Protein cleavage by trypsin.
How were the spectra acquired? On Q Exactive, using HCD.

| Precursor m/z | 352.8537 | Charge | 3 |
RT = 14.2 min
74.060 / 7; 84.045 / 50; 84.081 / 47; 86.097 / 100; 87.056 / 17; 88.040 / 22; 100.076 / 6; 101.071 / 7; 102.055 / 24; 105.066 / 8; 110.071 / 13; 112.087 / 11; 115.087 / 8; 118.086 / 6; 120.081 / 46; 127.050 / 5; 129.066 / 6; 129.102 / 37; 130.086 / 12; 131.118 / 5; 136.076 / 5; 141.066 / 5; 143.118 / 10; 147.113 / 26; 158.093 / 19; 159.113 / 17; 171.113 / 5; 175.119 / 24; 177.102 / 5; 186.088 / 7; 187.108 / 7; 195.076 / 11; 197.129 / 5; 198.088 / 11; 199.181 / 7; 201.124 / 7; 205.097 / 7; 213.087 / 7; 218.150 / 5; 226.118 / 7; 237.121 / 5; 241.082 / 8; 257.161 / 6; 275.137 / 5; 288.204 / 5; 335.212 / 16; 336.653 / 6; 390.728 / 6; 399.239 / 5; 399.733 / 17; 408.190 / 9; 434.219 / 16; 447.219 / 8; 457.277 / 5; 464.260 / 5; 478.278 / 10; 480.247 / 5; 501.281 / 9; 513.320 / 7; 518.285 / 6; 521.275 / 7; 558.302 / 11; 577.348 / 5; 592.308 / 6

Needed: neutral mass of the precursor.
Mass (neutral) 1055.539 Da, computed as (m/z − 1.00728) × 3.

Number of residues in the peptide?
Its length is 8 residues.

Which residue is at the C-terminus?
R, arginine.

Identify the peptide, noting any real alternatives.
EEERPQIR (99%)

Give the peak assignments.
175.12 = y1 | 288.20 = y2 | 513.32 = y4 | 257.16 = y4++ | 335.21 = y5++ | 399.73 = y6++ | 464.26 = y7++ | 158.09 = y1-NH3 | 399.24 = y3-NH3 | 390.73 = y6-H2O++ | 241.08 = b2-H2O | 102.06 = a1 | 84.05 = imm E-H2O | 86.10 = imm L/I | 101.07 = imm Q | 112.09 = imm R-NH3